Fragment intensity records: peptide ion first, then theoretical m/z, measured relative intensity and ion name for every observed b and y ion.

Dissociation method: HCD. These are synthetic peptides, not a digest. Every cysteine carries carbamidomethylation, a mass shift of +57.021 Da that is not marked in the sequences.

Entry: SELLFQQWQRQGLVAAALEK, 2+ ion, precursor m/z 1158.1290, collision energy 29
147.113 500 y1
276.155 500 y2
330.166 666 b3
389.239 833 y3
443.250 333 b4
460.277 833 y4
531.314 833 y5
590.318 333 b5
602.351 999 y6
701.419 333 y7
718.377 333 b6
751.381 999 b12++
807.923 500 b13++
846.436 333 b7
857.457 666 b14++
863.473 333 y15++
871.525 500 y9
892.976 833 b15++
928.494 666 b16++
937.008 500 y16++
964.013 666 b17++
993.550 333 y17++
1050.092 666 y18++
1155.684 166 y11
1160.573 166 b9
1283.743 166 y12
1316.675 500 b10
1444.733 333 b11
1469.822 333 y13
1614.839 500 b13
1713.907 999 b14
1725.939 333 y15
1784.944 500 b15
1855.981 500 b16
1873.008 166 y16
1927.018 500 b17

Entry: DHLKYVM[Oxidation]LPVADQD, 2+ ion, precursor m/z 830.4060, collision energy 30
253.093 624 b2
262.103 510 y2
366.177 468 b3
377.130 250 y3
448.167 260 y4
494.272 156 b4
508.765 333 b8++
557.292 489 b9++
606.826 302 b10++
642.344 250 b11++
644.289 999 y6
657.336 229 b5
699.858 312 b12++
756.404 302 b6
903.439 354 b7
1016.523 874 b8
1212.645 427 b10
1283.682 177 b11
1398.709 114 b12

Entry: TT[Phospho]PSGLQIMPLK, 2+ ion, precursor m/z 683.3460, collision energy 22
147.113 60 y1
283.069 519 b2
357.250 370 y3
467.154 40 b4
488.290 160 y4
542.315 999 y10++
601.374 60 y5
632.822 50 y11++
637.259 30 b6
729.433 130 y6
842.517 40 y7
878.402 50 b8
899.538 110 y8
1009.442 140 b9
1083.623 699 y10
1219.579 30 b11

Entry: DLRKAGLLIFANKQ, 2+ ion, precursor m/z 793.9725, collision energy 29
147.076 889 y1
229.118 50 b2
275.171 470 y2
385.219 90 b3
389.214 280 y3
434.274 80 b8++
460.251 230 y4
490.816 110 b9++
513.314 50 b4
564.350 90 b10++
584.352 40 b5
599.869 110 b11++
607.320 370 y5
656.890 170 b12++
679.917 20 y12++
720.404 130 y6
720.938 999 b13++
736.459 789 y13++
754.457 260 b7
833.488 100 y7
867.541 330 b8
980.625 579 b9
1127.693 330 b10
1198.731 410 b11
1202.726 30 y11
1312.774 290 b12